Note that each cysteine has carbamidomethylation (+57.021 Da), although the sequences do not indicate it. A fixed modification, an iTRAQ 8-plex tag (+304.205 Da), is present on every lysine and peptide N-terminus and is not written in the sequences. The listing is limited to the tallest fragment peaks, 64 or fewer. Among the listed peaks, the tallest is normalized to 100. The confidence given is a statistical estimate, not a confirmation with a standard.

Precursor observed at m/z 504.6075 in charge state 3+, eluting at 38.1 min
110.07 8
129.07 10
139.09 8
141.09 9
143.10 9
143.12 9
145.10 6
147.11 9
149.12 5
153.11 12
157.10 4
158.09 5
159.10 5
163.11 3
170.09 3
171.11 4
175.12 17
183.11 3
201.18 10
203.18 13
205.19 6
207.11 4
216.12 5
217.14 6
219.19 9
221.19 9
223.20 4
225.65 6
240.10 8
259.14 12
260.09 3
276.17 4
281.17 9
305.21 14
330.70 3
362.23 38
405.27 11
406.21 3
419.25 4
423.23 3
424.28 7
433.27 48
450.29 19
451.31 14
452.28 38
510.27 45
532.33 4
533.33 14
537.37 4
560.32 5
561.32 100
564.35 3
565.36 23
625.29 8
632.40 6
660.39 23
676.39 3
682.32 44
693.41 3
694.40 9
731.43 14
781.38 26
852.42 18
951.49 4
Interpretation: GAQVAVGDSFTR 99%
Formula: C58[13C]7H106N19[15N]O21
Share of listed intensity explained: 46%
Backbone bonds with an ion: 8 of 11
Measured neutral mass: 1510.801 Da
Residues whose order the peaks leave open: G1-Q3, S9-F10
Labelled peaks:
561.32 → b3
510.27 → y4
682.32 → y6
781.38 → y7
660.39 → b4
852.42 → y8
175.12 → y1
533.33 → a3
731.43 → b5
259.14 → y2-NH3
143.12 → int(VA-CO)
625.29 → y5
632.40 → a4
158.09 → y1-NH3
171.11 → int(VA)
951.49 → y9
157.10 → int(VG)
276.17 → y2
260.09 → int(GDS)
406.21 → y3-NH3

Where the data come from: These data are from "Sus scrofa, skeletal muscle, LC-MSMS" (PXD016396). organism=Sus scrofa domesticus. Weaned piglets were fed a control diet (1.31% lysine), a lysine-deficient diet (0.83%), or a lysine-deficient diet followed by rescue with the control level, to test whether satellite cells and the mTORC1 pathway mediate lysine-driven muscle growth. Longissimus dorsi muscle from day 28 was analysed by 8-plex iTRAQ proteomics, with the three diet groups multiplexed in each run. Conditions of this sample: run type: fraction series; strain: Duroc x Landrace x Large White crossbred; material: longissimus dorsi skeletal muscle; multiplexed diets: control (1.31% lysine), lysine deficiency (0.83% lysine), lysine rescue, pooled reference; fraction: 14. Protease used: trypsin. These are HCD spectra acquired on Orbitrap Fusion.